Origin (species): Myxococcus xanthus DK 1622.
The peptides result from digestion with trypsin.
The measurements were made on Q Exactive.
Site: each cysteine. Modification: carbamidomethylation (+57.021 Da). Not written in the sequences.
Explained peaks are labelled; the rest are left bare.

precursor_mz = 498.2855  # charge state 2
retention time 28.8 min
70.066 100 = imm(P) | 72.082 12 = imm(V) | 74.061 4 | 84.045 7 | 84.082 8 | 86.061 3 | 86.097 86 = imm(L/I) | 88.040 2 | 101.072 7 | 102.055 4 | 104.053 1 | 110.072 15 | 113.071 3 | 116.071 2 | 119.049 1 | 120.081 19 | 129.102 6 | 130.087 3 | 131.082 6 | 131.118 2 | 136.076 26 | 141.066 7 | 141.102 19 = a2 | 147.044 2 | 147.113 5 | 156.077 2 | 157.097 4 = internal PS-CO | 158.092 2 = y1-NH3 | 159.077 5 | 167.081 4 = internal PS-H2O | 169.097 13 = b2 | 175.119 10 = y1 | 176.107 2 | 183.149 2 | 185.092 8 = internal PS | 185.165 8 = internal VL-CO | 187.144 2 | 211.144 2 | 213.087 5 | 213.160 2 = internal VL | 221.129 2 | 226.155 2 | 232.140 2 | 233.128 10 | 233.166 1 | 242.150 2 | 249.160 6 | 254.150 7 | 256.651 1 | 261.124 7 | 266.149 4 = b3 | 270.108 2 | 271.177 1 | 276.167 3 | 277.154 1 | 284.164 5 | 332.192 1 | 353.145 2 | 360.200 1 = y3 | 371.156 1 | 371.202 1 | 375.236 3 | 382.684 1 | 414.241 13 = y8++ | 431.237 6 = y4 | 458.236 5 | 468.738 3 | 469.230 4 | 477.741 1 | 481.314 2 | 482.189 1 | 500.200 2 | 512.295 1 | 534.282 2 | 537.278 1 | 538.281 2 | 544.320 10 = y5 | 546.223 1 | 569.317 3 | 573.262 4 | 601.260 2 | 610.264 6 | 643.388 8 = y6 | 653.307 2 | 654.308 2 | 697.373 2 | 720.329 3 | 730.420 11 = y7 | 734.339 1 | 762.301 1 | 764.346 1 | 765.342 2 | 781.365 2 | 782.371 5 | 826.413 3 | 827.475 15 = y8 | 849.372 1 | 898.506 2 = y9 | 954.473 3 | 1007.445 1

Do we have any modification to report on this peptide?
No modifications to list.

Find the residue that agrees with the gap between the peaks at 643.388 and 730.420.
A gap of 87.032 fits serine (S), residue mass 87.032.

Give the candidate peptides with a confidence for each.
{"PAPSVLANAR": "99%"}

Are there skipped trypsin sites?
Zero missed sites.

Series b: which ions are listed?
b2 and b3.

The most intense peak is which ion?
m/z 70.066: imm(P), the immonium ion of proline.